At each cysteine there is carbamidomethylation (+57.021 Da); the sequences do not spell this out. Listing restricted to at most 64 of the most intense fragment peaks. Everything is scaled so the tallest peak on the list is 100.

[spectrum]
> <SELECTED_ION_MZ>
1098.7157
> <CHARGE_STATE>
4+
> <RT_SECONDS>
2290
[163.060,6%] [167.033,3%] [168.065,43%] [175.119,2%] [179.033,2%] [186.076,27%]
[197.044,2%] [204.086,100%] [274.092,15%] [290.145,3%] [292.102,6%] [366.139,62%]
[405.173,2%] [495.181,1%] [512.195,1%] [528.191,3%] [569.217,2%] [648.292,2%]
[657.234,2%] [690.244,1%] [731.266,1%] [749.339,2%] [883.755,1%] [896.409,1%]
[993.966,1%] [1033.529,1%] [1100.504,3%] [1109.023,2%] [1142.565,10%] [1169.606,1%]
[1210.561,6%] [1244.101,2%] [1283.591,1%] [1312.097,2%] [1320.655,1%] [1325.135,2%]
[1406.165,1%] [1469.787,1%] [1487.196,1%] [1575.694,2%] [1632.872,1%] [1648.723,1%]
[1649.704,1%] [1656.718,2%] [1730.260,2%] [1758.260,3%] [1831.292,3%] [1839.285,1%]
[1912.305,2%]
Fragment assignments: 168.065 (HexNAc-2H2O) | 175.119 (y_1) | 186.076 (HexNAc-H2O) | 204.086 (HexNAc) | 290.145 (y_2) | 366.139 (HexHexNAc) | 405.173 (y_3) | 512.195 (HexHexNAcFuc) | 528.191 (Hex2HexNAc) | 648.292 (y_6) | 749.339 (y_7) | 896.409 (y_8) | 1109.023 (Y0++) | 1210.561 (Y1++) | 1283.591 (Y1+Fuc++) | 1312.097 (Y2++)
Match: SLGSGGSVSQLFSNFTGSVDDR carrying about 2175 Da of N-glycan of unsettled composition, 0.90

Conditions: Proteins were cut into peptides with trypsin. Fragmentation type: HCD.